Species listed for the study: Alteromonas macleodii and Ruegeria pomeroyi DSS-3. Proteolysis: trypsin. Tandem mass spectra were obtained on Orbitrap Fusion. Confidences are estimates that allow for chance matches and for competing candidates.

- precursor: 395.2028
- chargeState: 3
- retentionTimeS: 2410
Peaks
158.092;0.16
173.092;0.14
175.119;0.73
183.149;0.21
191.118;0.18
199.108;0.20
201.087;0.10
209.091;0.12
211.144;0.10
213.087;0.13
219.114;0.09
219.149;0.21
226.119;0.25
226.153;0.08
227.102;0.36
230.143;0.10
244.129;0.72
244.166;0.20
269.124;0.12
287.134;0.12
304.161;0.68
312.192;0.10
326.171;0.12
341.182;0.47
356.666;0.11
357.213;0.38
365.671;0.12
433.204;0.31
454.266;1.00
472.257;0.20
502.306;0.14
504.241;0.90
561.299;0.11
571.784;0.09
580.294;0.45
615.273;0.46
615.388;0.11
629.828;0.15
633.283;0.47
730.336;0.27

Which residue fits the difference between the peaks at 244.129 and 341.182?
The spacing of 97.053 matches proline (P), whose residue mass is 97.053.

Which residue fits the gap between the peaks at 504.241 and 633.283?
The distance between the peaks is 129.042, which fits the residue mass of glutamate (E), 129.043.

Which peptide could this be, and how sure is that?
- KDPLPEAEER: 99%

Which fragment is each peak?
175.119 = y1; 304.161 = y2; 433.204 = y3; 504.241 = y4; 633.283 = y5; 730.336 = y6; 365.671 = y6^2; 244.129 = b2; 341.182 = b3; 454.266 = b4; 158.092 = y1-NH3; 287.134 = y2-NH3; 615.273 = y5-H2O; 356.666 = y6-H2O^2; 226.119 = b2-H2O; 227.102 = b2-NH3; 173.092 = int(EA-CO); 183.149 = int(PL-CO); 201.087 = int(EA); 211.144 = int(PL); 213.087 = int(DP); 326.171 = int(DPL)

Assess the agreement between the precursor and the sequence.
The expected m/z is 395.2033, making the error -1.3 ppm.

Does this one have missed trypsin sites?
missed=1; after K1.

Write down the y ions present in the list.
y1, y2, y3, y4, y5 and y6.